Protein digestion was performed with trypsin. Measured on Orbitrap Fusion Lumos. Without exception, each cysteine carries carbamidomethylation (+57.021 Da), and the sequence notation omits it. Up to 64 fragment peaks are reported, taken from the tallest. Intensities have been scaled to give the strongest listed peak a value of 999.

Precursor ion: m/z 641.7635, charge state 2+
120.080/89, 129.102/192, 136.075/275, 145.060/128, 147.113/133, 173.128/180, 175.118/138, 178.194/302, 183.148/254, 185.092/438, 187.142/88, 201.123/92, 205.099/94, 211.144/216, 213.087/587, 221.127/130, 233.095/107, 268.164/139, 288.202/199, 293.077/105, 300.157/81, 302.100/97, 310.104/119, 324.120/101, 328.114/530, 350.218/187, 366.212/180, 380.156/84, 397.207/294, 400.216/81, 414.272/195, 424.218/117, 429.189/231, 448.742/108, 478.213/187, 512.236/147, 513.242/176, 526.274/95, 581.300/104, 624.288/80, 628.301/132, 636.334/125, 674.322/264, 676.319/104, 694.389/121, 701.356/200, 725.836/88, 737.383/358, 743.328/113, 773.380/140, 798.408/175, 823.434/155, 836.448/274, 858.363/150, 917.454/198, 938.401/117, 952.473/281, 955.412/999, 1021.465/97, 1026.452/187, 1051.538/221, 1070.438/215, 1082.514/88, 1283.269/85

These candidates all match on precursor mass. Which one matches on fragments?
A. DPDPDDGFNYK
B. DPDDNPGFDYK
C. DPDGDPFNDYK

A fits best.

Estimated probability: 99%
Annotated peaks:
mz,ion
120.08,imm(F)
129.10,y1-H2O
136.08,imm(Y)
147.11,y1
185.09,a2
213.09,b2
310.10,b3-H2O
328.11,b3
424.22,y3
478.21,y8(2+)
628.30,y5
743.33,y6
858.36,y7
955.41,y8
1070.44,y9